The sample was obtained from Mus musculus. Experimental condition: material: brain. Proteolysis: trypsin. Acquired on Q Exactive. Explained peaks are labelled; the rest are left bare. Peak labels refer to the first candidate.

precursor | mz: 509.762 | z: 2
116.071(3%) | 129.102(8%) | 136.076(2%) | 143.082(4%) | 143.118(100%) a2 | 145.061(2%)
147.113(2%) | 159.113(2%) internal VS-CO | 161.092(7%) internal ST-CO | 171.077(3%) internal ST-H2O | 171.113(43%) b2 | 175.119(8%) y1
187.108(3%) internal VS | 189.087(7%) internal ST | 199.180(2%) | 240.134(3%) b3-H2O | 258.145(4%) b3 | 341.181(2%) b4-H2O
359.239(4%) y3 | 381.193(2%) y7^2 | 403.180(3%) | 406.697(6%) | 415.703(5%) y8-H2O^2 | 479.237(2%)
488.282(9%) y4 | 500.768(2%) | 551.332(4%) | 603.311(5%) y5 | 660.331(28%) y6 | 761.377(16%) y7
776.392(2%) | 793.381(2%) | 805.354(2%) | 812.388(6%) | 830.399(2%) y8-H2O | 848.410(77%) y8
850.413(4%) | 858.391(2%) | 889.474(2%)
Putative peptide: AVSTGDEALR, very strong, 99%
Modified residues: none
Formula: C41H71N13O17
Cleavages seen: 7 of 9
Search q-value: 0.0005
Protein: BTB/POZ domain-containing protein 17 (Btbd17, Q9DB72)
Residues: 176-185
Observed mass: 1017.509 Da
Peptide ends: one end was not made by the enzyme
Order taken from the database: A1-V2, A8-L9